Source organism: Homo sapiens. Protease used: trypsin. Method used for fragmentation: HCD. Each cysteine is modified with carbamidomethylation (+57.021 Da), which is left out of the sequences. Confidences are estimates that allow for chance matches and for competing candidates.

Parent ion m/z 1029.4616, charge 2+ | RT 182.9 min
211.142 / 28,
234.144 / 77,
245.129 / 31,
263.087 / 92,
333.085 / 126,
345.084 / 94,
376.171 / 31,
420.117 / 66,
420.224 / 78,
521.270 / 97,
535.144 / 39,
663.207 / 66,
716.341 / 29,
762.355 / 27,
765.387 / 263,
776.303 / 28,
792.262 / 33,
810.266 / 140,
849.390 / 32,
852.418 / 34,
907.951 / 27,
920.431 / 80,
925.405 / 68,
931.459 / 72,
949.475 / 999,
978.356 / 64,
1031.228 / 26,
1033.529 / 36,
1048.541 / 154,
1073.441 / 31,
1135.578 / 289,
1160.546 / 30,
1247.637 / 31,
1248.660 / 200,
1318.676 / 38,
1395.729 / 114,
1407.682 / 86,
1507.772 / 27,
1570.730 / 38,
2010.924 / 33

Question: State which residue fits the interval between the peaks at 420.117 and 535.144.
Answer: That is a gap of 115.027, so it matches aspartate (D) (residue mass 115.027).

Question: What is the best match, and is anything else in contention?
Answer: DSCGDQFLSVPSPFTWSK 90%

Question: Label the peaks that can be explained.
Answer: y2 (234.14) | y3 (420.22) | y4 (521.27) | y6 (765.39) | y7 (852.42) | y8 (949.48) | y9 (1048.54) | y10 (1135.58) | y11 (1248.66) | y12 (1395.73) | b4 (420.12) | b5 (535.14) | b6 (663.21) | b7 (810.27) | y8-H2O (931.46) | b3-H2O (345.08) | b7-H2O (792.26) | PF internal (245.13) | CGD internal (333.09) | PSPFTW internal (716.34)

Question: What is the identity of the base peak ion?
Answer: The ion observed at m/z 949.475 is y8. It represents the last 8 residues (PSPFTWSK), charge 1+.